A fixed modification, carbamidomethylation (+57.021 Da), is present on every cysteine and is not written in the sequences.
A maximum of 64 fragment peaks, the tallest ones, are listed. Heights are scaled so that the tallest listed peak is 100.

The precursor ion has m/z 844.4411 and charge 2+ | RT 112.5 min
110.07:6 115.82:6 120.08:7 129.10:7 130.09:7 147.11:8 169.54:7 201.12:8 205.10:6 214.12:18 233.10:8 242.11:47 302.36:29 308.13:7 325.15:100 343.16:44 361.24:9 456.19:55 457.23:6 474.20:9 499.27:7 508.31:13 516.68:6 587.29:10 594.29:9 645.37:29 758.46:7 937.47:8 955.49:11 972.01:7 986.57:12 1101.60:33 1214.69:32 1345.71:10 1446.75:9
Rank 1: [Formyl]-NVTMIDDLIHFTLK
ID confidence: fairly high
Mods: formylation on the N-terminus; Chemical formula: C76H122N18O23S; Calculated monoisotopic mass: 1686.8651 Da; Mass error: +1.5 ppm; Backbone bonds with an ion: 10 of 13; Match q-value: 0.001; Source protein: Cytochrome b-c1 complex subunit 1, mitochondrial (COR1, P07256); Location: 336-349; Protein's organism: Saccharomyces cerevisiae; Neutral mass: 1686.868 Da; Order taken from the database: N1-V2, D7-L8, T12-L13
Labelled peaks: immonium H = 110.07, immonium F = 120.08, y(1)-H2O = 129.10, y(1)-NH3 = 130.09, y(1) = 147.11, int VT = 201.12, int TM-CO = 205.10, a(2) = 214.12, int TM = 233.10, b(2) = 242.11, b(3)-H2O = 325.15, b(3) = 343.16, y(3) = 361.24, b(4)-H2O = 456.19, b(4) = 474.20, int IHFT = 499.27, y(4) = 508.31, b(5) = 587.29, y(5) = 645.37, y(6) = 758.46, y(8) = 986.57, y(9) = 1101.60, y(10) = 1214.69, y(11) = 1345.71, y(12) = 1446.75

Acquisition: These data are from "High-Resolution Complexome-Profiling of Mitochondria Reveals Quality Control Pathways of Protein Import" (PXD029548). Sample source (organism): Saccharomyces cerevisiae. Sample conditions: material: isolated mitochondria; extract: digitonin-solubilised protein complexes, blue native gel slice; fraction: gel slice 113. Digestion of the proteins employed trypsin. Source instrument: Orbitrap Exploris 480.